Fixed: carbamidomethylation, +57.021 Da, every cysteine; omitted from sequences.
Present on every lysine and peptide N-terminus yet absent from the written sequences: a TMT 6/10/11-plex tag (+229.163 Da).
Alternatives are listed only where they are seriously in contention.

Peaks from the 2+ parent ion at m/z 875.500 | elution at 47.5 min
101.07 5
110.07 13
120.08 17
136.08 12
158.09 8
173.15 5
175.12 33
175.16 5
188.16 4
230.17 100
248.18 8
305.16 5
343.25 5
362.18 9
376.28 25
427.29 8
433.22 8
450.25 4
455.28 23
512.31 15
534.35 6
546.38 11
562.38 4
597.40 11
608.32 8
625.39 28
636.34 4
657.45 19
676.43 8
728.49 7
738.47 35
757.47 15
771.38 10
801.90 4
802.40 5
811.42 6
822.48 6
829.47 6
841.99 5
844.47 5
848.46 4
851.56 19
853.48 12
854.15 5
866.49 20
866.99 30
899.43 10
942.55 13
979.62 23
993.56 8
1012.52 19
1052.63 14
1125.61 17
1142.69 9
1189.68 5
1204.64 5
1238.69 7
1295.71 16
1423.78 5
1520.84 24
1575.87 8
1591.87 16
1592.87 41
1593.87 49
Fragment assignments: 175.12 -> y1 +R, 450.25 -> y4 +AGF, 608.32 -> y6 +GT, 771.38 -> y7 +Y, 899.43 -> y8 +Q, 1012.52 -> y9 +L, 1125.61 -> y10 +I, 1238.69 -> y11 +L, 1295.71 -> y12 +G, 1423.78 -> y13 +Q, 455.28 -> b2 +PQ, 512.31 -> b3 +G, 625.39 -> b4 +L, 738.47 -> b5 +I, 851.56 -> b6 +L, 979.62 -> b7 +Q, 1142.69 -> b8 +Y, 1575.87 -> b13, 158.09 -> y1-NH3, 305.16 -> y2-NH3, 362.18 -> y3-NH3, 433.22 -> y4-NH3, 427.29 -> a2, 597.40 -> a4, 866.49 -> precursor-H2O(2+), 866.99 -> precursor-NH3(2+), 101.07 -> imm. Q, 120.08 -> imm. F, 136.08 -> imm. Y, 230.17 -> cleaved tag
Possible identities:
* PQGLILQYGTAGFR | confident, 99%
PTMs: only the fixed ones | Elemental formula: C78[13C]4H129N20[15N]O21 | Bonds covered: 10 of 13 | Taxon: Rattus norvegicus | Observed mass: 1748.985 Da

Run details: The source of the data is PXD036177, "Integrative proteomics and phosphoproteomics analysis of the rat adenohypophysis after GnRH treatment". Sample: Rattus norvegicus. The sample: material: adenohypophysis; multiplexed conditions: negative control and GnRH (gonadorelin) treated. Digestion protease: trypsin. Setup: Q Exactive HF, HCD.